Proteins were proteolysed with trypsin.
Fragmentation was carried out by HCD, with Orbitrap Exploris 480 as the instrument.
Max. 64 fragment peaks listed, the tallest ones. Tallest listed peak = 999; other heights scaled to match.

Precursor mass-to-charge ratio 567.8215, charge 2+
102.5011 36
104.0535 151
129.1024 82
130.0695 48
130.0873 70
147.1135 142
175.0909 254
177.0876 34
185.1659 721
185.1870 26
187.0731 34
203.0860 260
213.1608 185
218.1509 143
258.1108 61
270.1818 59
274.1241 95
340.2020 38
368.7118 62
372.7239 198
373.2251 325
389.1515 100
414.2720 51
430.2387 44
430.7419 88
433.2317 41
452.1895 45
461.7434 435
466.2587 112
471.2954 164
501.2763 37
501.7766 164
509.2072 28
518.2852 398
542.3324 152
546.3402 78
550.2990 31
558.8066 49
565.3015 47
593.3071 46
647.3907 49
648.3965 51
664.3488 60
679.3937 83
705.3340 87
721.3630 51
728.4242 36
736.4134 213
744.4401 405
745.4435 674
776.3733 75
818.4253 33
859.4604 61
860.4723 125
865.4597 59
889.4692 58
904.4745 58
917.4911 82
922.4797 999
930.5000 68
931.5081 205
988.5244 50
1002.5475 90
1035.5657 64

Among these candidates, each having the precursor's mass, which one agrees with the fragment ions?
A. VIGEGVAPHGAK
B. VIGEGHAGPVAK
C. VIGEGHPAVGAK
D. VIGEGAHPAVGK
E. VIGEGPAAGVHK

B fits best. b and y ions matched in the spectrum: 18 for A, 23 for B, 20 for C, 18 for D and 14 for E.

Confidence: 0.99
Annotated peaks: 922.4797 [y10]; 185.1659 [a2]; 461.7434 [y10^2]; 518.2852 [y11^2]; 736.4134 [y8]; 213.1608 [b2]; 471.2954 [y5]; 542.3324 [y6]; 218.1509 [y2]; 147.1135 [y1]; 679.3937 [y7]; 917.4911 [b10]; 129.1024 [y1-H2O]; 130.0873 [y1-NH3]; 1035.5657 [y11]; 368.7118 [y8^2]; 664.3488 [b7]; 865.4597 [y9]; 270.1818 [b3]; 904.4745 [y10-H2O]; 721.3630 [b8]; 414.2720 [y4]; 988.5244 [b11]; 593.3071 [b6]; 433.2317 [y9^2]; 340.2020 [y7^2]; 187.0731 [int(GE)]; 818.4253 [b9]
Probable second peptide in the scan: MAADPTGKVSR, charge 2, m/z 566.80; its peaks: 203.0860 [b2]; 274.1241 [b3]; 389.1515 [b4]; 546.3402 [y5]; 647.3907 [y6]; 744.4401 [y7]; 930.5000 [y9]